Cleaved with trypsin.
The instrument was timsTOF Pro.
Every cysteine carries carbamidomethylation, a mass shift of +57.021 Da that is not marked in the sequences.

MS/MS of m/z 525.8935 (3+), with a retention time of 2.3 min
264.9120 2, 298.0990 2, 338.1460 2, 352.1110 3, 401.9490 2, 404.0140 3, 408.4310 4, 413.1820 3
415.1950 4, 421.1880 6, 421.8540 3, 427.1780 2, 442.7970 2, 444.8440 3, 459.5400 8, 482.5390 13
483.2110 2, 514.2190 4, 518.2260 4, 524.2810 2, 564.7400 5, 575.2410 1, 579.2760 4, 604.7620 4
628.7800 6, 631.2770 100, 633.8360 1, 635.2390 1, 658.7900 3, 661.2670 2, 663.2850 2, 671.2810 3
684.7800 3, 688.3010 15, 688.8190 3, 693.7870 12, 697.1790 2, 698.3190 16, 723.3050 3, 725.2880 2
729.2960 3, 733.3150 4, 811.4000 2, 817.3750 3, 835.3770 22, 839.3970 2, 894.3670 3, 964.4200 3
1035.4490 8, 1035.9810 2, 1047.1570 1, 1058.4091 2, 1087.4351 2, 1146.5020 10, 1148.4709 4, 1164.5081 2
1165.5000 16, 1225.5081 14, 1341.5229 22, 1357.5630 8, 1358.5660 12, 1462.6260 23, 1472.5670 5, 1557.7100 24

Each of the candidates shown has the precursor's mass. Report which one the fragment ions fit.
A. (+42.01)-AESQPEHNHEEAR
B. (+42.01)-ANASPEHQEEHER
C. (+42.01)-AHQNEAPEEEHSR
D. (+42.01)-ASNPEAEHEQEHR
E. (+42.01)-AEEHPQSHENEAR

Result: D, (+42.01)-ASNPEAEHEQEHR. The counts of b and y ions that match are 1 for A, 3 for B, 2 for C, 8 for D and 2 for E.

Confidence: 99%
Fragment annotation:
* 631.2770 = y10++
* 1462.6260 = y12
* 835.3770 = y6
* 698.3190 = y5
* 688.3010 = y11++
* 1358.5660 = y11-NH3
* 1035.4490 = y8
* 421.1880 = y10+++
* 964.4200 = y7
* 338.1460 = int(AEH)
* 427.1780 = int(PEAE)
* 298.0990 = b3-NH3
* 1164.5081 = y9